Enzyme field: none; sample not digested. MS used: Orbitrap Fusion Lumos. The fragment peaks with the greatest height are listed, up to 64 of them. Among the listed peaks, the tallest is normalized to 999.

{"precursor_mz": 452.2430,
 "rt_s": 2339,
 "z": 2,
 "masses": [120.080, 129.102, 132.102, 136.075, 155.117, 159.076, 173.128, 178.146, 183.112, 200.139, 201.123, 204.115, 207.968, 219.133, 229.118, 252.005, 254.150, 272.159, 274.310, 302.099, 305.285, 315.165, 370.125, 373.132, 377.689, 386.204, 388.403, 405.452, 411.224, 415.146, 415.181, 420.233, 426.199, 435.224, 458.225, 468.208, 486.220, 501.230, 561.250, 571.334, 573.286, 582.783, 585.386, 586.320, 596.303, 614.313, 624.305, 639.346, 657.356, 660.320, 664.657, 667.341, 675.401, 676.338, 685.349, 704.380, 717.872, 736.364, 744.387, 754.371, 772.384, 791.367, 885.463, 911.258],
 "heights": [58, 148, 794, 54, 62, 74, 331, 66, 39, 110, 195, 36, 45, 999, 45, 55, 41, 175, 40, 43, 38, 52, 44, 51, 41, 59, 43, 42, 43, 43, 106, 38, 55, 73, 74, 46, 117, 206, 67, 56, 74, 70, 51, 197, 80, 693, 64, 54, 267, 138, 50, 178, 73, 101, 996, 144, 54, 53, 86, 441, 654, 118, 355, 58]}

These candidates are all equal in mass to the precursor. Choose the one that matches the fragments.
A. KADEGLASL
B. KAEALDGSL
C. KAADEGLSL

Option A: KADEGLASL.

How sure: very high, 99%
Ion assignments: 219.133 is y2; 685.349 is b7; 132.102 is y1; 614.313 is b6; 772.384 is b8; 754.371 is b8-H2O; 657.356 is a7; 501.230 is b5; 586.320 is a6; 201.123 is y2-H2O; 667.341 is b7-H2O; 272.159 is y3-H2O; 200.139 is b2; 415.181 is internal-DEGL; 744.387 is a8; 596.303 is b6-H2O; 159.076 is internal-AS; 426.199 is b4-H2O; 315.165 is b3; 373.132 is internal-ADEG; 302.099 is internal-DEG; 377.689 is b8-H2O++; 183.112 is b2-NH3